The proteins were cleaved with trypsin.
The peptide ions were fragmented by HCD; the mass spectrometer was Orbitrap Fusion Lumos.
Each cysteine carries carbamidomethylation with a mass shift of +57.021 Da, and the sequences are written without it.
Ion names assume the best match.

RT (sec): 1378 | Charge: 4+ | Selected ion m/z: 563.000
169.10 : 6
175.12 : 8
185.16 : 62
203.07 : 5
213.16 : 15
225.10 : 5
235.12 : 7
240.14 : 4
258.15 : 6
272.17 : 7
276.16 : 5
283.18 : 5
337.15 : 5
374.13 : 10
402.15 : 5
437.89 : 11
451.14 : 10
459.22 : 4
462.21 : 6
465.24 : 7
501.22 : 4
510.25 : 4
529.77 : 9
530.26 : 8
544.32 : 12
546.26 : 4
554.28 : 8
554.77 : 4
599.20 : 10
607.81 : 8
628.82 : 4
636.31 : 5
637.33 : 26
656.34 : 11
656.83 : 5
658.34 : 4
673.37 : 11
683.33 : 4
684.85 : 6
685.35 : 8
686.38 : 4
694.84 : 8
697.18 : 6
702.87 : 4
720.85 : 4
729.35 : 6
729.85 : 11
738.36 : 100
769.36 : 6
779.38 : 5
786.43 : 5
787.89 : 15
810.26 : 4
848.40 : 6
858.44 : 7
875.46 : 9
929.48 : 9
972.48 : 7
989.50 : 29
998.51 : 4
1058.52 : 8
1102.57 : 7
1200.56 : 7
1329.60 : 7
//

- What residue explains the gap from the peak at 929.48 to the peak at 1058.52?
  Gap of 129.04 observed, consistent with residue mass 129.04 for glutamate (E).

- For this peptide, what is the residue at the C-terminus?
  Arginine (R)

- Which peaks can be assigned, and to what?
  175.12 (y1) | 235.12 (b2) | 272.17 (y2) | 437.89 (y13³⁺) | 465.24 (y9²⁺) | 529.77 (y10²⁺) | 599.20 (b5-H3PO4) | 607.81 (y12²⁺) | 656.34 (y13²⁺) | 684.85 (y14²⁺) | 685.35 (y14²⁺ iso1) | 697.18 (b5) | 810.26 (b6) | 875.46 (y18-H3PO4²⁺) | 929.48 (y9) | 1058.52 (y10)

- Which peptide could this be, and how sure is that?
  {"HPS[+79.9663]S[+79.9663]QLAGPGVEGGEGTQKPR": "very strong"}